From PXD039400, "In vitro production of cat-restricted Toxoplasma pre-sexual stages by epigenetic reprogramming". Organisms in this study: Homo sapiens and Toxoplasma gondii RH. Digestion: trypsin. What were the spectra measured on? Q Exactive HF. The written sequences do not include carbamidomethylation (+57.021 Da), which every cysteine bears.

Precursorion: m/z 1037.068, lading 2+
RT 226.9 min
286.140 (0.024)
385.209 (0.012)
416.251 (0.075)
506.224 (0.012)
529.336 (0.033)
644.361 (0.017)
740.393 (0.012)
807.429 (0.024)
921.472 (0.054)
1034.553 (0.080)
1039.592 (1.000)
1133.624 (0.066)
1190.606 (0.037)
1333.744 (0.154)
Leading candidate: GIDVQQVSLVINYDLPATK
Match confidence: confident
Mods: none
Theoretical neutral mass: 2072.1154 Da
Cleavages seen: 10 of 18
Protein match: RNA helicase (BN1205_001330, A0A0F7VFL4)
Location: 341-359
Precursor neutral mass: 2072.121 Da
Assigned peaks:
- b3, 286.140
- b4, 385.209
- y4, 416.251
- int. INYD, 506.224
- y5, 529.336
- y6, 644.361
- b7, 740.393
- y7, 807.429
- y8, 921.472
- y9, 1034.553
- b10, 1039.592
- y10, 1133.624
- y12, 1333.744